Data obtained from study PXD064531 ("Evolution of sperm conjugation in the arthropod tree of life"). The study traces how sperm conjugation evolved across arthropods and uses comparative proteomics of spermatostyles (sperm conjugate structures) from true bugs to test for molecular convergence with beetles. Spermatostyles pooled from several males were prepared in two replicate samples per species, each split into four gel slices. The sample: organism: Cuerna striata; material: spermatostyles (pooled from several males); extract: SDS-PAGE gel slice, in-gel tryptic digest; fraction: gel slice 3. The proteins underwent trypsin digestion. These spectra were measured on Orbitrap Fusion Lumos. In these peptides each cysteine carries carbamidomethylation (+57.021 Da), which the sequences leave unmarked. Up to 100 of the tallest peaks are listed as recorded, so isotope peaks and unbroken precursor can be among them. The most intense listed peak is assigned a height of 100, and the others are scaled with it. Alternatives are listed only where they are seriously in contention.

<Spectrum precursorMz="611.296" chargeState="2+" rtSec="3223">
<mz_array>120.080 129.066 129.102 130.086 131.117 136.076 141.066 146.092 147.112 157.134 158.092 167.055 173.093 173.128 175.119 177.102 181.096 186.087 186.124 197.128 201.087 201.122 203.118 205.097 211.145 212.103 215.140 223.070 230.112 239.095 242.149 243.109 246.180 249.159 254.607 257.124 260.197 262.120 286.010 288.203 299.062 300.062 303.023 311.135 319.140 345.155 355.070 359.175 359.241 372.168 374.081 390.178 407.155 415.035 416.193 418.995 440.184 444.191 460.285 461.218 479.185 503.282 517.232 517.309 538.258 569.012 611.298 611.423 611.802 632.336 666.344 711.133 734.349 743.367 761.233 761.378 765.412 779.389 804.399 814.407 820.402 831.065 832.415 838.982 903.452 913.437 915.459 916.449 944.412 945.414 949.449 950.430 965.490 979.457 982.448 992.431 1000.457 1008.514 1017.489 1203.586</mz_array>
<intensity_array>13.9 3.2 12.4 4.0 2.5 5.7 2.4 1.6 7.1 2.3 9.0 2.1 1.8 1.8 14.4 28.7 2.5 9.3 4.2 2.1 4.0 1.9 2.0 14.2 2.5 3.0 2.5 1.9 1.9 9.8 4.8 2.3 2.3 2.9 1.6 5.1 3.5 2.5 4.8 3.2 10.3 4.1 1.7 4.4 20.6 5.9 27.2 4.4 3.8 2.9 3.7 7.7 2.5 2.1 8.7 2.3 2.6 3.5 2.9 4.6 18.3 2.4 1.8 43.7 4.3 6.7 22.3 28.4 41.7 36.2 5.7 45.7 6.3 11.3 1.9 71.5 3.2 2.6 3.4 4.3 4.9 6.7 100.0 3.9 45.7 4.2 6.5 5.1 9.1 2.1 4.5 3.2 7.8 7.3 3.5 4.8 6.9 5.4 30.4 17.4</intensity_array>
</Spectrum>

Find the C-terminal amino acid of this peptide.
Arginine (R)

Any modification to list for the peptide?
The answer is no.

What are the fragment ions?
175.119 (y1 +R), 288.203 (y2 +L), 359.241 (y3 +A), 460.285 (y4 +T), 517.309 (y5 +G), 632.336 (y6 +D), 761.378 (y7 +E), 832.415 (y8 +A), 903.452 (y9 +A), 1017.489 (y10 +N), 205.097 (b2 +GF), 319.140 (b3 +N), 390.178 (b4 +A), 461.218 (b5 +A), 158.092 (y1-NH3), 743.367 (y7-H2O), 814.407 (y8-H2O), 372.168 (b4-H2O), 444.191 (b5-NH3), 177.102 (a2), 611.298 (p++), 173.093 (int(TA)), 186.087 (int(NA)), 201.087 (int(AE)), 212.103 (int(GTA-H2O)), 230.112 (int(GTA)), 257.124 (int(NAA)), 262.120 (int(FN)), 120.080 (immonium F)

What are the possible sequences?
  GFNAAEDGTALR	0.99

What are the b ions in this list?
b2, b3, b4 and b5.

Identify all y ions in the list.
y1, y2, y3, y4, y5, y6, y7, y8, y9 and y10.